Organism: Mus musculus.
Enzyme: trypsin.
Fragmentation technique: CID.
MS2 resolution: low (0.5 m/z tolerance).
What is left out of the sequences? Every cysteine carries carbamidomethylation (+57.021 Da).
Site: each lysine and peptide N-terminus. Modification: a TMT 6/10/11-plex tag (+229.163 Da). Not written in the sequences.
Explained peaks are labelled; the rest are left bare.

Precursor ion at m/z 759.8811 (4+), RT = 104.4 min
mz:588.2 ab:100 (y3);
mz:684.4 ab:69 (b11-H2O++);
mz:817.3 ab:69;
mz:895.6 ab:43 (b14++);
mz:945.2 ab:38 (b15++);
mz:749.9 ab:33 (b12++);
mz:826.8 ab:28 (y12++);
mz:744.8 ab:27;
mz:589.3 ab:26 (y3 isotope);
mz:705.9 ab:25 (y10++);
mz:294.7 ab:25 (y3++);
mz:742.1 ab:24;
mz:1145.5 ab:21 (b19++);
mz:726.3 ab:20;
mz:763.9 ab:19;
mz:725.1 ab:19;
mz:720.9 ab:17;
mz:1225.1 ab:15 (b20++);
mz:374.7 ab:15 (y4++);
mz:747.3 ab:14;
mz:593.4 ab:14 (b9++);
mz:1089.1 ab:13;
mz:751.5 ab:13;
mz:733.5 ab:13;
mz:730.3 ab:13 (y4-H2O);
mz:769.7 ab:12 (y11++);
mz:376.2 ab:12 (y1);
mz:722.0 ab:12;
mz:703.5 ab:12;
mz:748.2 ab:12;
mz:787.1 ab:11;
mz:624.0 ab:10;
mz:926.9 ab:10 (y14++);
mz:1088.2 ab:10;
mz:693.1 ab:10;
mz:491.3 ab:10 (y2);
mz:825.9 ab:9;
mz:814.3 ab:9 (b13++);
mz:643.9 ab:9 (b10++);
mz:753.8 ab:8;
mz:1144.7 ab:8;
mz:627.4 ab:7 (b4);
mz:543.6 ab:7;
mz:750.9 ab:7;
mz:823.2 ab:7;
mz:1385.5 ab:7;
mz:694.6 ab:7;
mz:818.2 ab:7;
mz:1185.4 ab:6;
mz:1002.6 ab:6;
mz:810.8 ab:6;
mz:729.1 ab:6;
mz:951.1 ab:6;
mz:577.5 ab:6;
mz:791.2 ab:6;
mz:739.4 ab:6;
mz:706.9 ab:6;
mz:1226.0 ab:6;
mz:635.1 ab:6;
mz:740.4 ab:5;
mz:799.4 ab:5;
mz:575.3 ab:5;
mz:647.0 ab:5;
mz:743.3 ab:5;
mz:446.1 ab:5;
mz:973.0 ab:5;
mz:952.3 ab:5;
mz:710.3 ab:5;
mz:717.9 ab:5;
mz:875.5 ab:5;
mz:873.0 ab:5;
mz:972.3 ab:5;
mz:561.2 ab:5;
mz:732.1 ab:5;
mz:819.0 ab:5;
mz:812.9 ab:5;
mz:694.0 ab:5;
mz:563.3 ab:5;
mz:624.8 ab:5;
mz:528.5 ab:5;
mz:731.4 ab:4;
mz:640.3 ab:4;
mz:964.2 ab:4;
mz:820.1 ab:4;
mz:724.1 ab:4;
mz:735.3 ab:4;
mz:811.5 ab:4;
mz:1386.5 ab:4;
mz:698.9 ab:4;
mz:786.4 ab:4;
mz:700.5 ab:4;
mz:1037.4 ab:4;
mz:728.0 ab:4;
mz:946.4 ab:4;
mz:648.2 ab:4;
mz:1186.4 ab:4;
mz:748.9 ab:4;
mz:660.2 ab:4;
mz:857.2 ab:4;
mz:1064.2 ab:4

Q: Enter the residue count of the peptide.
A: Number of residues: 23.

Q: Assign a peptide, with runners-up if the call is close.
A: DGPQWTDGVTVLQYVDGDLCPDK
Estimated confidence: confident, 99%
Close rivals: n/a

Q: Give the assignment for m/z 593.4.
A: m/z 593.4 is labelled b9++, which refers to the first 9 residues (DGPQWTDGV), charge 2+.

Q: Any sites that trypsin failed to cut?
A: The peptide contains none.

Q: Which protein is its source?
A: Cation-independent mannose-6-phosphate receptor (Igf2r, Q07113), residues 1435 to 1457.